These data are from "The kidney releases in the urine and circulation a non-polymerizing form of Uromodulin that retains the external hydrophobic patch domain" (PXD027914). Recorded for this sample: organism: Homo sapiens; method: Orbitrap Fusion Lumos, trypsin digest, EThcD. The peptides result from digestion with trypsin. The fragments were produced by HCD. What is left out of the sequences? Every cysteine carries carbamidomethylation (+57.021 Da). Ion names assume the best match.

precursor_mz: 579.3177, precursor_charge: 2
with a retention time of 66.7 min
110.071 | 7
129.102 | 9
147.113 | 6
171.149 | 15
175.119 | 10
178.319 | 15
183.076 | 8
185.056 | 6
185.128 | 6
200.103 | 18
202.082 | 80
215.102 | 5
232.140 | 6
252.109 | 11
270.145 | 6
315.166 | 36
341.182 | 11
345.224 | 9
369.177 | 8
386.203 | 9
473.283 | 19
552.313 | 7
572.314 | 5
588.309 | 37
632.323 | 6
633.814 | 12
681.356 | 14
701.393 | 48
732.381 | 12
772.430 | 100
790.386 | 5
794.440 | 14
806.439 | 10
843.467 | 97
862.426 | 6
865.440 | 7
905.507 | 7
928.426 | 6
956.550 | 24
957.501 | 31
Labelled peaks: 175.119 y1 +R; 232.140 y2 +G; 345.224 y3 +L; 473.283 y4 +Q; 588.309 y5 +D; 701.393 y6 +L; 772.430 y7 +A; 843.467 y8 +A; 956.550 y9 +L; 202.082 b2 +SN; 315.166 b3 +L; 386.203 b4 +A; 185.056 b2-NH3; 369.177 b4-NH3; 552.313 b6-H2O; 185.128 LA internal
Ranked matches:
  SNLAALDQLGR | very strong
Modifications: none
Calculated mass: 1156.6200 Da
Intensity explained: 67%
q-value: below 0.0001